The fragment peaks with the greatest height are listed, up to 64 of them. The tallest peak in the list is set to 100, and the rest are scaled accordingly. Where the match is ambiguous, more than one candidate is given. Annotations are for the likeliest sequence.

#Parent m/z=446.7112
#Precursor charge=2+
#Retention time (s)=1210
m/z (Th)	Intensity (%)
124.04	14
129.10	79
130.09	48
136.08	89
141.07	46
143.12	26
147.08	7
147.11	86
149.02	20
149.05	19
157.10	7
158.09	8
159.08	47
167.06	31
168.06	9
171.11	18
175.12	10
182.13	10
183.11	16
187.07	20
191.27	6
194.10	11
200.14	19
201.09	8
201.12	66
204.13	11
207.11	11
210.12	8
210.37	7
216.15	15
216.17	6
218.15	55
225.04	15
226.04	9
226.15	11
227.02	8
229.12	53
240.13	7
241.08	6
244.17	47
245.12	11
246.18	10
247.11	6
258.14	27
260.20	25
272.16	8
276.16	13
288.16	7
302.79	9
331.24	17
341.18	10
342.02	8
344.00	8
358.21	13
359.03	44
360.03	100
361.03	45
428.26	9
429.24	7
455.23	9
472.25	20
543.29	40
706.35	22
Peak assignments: 147.11 = y1 +K, 244.17 = y2 +P, 358.21 = y3 +N, 472.25 = y4 +N, 543.29 = y5 +A, 706.35 = y6 +Y, 187.07 = b2 +GE, 129.10 = y1-H2O, 130.09 = y1-NH3, 226.15 = y2-H2O, 341.18 = y3-NH3, 455.23 = y4-NH3, 159.08 = a2, 136.08 = imm(Y)
Match: GEYANNPK
Estimated confidence: 0.99
Alternatives: nothing close
Modified residues: none | Formula: C38H57N11O14 | Calculated mass: 891.4086 Da | Cleavages seen: 6 of 7 | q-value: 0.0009 | Precursor neutral mass: 891.408 Da | Peptide ends: one end was not made by the enzyme | Order taken from the database: G1-E2

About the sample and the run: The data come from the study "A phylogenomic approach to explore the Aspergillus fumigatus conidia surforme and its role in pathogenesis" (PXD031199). The sample: material: conidial surface peptides (trypsin shaving); medium: potato dextrose agar. The digest was prepared with trypsin. Data were collected on Q Exactive HF.